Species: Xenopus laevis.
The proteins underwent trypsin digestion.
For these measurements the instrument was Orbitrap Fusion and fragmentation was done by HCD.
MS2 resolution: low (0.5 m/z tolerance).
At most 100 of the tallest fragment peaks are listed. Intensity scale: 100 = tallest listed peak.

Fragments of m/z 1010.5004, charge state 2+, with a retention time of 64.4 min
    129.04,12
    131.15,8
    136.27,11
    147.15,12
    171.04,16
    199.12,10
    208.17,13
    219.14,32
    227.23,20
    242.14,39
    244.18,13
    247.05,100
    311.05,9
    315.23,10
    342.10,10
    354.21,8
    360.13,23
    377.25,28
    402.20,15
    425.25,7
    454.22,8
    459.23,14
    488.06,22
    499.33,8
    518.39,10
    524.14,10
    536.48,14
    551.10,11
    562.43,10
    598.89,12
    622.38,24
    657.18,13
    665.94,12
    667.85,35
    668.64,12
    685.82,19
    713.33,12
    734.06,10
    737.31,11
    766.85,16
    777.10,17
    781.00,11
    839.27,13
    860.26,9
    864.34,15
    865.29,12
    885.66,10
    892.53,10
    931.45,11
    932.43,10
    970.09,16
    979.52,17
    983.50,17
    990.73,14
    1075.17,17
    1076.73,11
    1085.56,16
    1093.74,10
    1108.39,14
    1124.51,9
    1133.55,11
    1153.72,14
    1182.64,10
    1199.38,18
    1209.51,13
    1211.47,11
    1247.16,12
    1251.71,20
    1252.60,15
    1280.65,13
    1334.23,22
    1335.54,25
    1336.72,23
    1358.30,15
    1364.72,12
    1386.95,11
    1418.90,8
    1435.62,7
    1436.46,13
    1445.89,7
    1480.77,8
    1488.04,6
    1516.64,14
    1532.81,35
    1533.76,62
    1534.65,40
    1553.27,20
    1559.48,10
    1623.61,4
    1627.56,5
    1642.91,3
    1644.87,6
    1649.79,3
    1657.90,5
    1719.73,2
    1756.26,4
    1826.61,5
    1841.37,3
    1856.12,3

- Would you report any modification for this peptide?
  No.

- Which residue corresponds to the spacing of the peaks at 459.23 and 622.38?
  The residue mass of tyrosine (Y) is 163.06, which matches the gap of 163.15.

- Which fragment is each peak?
  b2+ at 247.05 | y12++ at 667.85 | y14+ at 1532.81 | a2+ at 219.14 | y6+ at 622.38 | b3+ at 360.13 | b4+ at 488.06 | y14++ at 766.85 | y4+ at 402.20 | y8+ at 864.34 | y10+ at 1108.39 | y5+ at 459.23 | y1+ at 147.15 | y1-H2O+ at 129.04 | b3-H2O+ at 342.10 | y13+ at 1435.62 | y15-H2O+ at 1642.91

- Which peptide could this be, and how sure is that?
  VFLQPTPEDEEIYGPGTK, 99%